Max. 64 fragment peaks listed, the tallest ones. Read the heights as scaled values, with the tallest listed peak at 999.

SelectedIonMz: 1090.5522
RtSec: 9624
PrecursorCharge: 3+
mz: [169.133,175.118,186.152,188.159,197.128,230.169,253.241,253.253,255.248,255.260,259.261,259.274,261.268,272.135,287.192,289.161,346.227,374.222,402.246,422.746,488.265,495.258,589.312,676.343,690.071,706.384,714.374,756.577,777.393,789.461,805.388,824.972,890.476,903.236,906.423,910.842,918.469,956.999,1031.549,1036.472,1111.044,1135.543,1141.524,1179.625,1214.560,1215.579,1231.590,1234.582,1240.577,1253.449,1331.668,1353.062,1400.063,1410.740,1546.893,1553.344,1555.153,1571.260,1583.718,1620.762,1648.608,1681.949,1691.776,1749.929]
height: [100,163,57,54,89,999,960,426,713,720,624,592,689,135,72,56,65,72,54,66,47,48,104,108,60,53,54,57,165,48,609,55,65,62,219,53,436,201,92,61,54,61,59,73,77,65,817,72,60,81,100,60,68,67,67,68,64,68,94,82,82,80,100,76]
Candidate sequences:
  (+229.16)-GSNTSELIFEDC(+57.02)K(+229.16)VPVENMMGALNR (prob. 99%)
Chemical formula: C133[13C]8H231N35[15N]2O45S3; Share of listed intensity explained: 37%; Bonds covered: 13 of 24; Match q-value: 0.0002; Species: Mytilus galloprovincialis
Matched peaks: intact tag = 230.169; y11 = 1231.590; b6 = 805.388; b7 = 918.469; y8 = 906.423; a6 = 777.393; y1 = 175.118; y2-NH3 = 272.135; b5 = 676.343; b4 = 589.312; b8 = 1031.549; y11-NH3 = 1214.560; b1 = 287.192; b2 = 374.222; a7 = 890.476; a2 = 346.227; y2 = 289.161; y3 = 402.246; y17-H2O 2+ = 1111.044; b3 = 488.265

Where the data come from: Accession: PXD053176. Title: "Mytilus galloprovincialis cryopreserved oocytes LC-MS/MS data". Sample: Mytilus galloprovincialis. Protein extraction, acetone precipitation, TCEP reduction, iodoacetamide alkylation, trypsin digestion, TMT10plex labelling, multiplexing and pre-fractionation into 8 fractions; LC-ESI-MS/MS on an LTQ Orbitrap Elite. The sample: material: oocytes; multiplexed conditions: seawater control, DMSO 1.5 M, ethylene glycol 1.5 M, each cryoprotectant with flash freezing or monitored slow freezing; fraction: 5. Digested with trypsin. What were the spectra measured on? LTQ Orbitrap Elite.